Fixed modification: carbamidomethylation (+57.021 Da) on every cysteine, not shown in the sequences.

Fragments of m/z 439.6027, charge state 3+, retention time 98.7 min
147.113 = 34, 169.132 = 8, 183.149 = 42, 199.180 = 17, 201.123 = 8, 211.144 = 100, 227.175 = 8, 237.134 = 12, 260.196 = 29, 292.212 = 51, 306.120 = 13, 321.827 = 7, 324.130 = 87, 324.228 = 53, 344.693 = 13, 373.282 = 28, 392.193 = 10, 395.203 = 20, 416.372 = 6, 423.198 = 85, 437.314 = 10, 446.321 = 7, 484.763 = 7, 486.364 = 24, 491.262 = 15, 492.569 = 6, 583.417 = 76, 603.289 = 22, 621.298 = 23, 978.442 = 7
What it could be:
1. GEHVPTLPLILK: 99%
Matched intensity: 89%
Protein: HTH-type transcriptional regulator yazB (Modular protein) (Rmet_2401, Q1LKP8)
Observed mass: 1315.786 Da
Order taken from the database: G1-H3, P5-T6
Assigned peaks: 147.113 y1 +K, 260.196 y2 +L, 373.282 y3 +I, 486.364 y4 +L, 583.417 y5 +P, 292.212 y5++, 324.130 b3 +GEH, 423.198 b4 +V, 621.298 b6 +PT, 306.120 b3-H2O, 603.289 b6-H2O, 395.203 a4, 183.149 internal-LP-CO, 199.180 internal-LI-CO, 211.144 internal-LP, 227.175 internal-LI, 237.134 internal-HV, 324.228 internal-LPL, 437.314 internal-LPLI

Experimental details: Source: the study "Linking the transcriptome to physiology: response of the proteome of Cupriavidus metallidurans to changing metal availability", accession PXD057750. Derived from Cupriavidus metallidurans CH34. Sample details: medium: Tris-buffered mineral salt medium with sodium gluconate. Protease used: trypsin. Measured on Orbitrap Exploris 480 (HCD).